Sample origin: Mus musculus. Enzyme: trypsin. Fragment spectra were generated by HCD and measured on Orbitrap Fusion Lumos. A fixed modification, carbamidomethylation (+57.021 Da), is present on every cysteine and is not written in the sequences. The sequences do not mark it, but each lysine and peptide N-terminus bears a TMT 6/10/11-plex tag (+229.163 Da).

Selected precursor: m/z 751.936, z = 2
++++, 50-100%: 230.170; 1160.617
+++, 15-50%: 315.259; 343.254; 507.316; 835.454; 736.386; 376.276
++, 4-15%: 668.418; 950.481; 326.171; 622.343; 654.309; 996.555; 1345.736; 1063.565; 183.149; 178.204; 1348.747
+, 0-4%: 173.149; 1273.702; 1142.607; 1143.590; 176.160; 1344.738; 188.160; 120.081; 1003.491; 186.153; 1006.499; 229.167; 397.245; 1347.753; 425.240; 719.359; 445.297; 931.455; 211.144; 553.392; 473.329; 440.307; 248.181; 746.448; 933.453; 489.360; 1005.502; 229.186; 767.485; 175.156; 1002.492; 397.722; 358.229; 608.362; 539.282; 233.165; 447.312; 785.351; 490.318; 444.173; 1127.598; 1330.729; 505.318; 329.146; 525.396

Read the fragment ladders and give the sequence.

In neutral form, the 2+ precursor at m/z 751.936 has a mass of 1501.857 Da.

y series from the C-terminal end, starting value H2O + H+ (19.018):
y1 376.276: +357.258 = K(+229.16)
y2 507.316: +131.040 = M
y3 622.343: +115.027 = D
y4 736.386: +114.043 = N
y5 835.454: +99.068 = V
y6 950.481: +115.027 = D
y7 1063.565: +113.084 = L/I
y8 1160.617: +97.052 = P
From the last y ion to the whole peptide (MH+): 342.25 = L/I with the terminal +229.16

The b series is read from the N-terminus and starts from a proton (1.007):
b1 343.254: +342.247 = L/I with the terminal +229.16
b2 440.307: +97.053 = P
b3 553.392: +113.085 = L/I
b4 668.418: +115.026 = D
b5 767.485: +99.067 = V
b7 996.555: +229.070 = tentatively D + N, order unknown
b8 1127.598: +131.043 = M
Spacing between the final b ion and MH+ minus water: 357.26 = K(+229.16)

IPLDVNDMK is the matched peptide, and its calculated mass is 1501.858 Da. These steps cannot tell L from I.

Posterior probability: 0.99
Fragment matches:
183.149,internal PL-CO
211.144,internal PL
230.170,whole tag
315.259,a1
326.171,internal PLD
329.146,internal DVN
343.254,b1
376.276,y1
425.240,internal PLDV
440.307,b2
444.173,internal DVND
507.316,y2
525.396,a3
539.282,internal PLDVN
553.392,b3
622.343,y3
654.309,internal PLDVND
668.418,b4
719.359,y4-NH3
736.386,y4
767.485,b5
835.454,y5
933.453,y6-NH3
950.481,y6
996.555,b7
1063.565,y7
1127.598,b8
1142.607,y8-H2O
1143.590,y8-NH3
1160.617,y8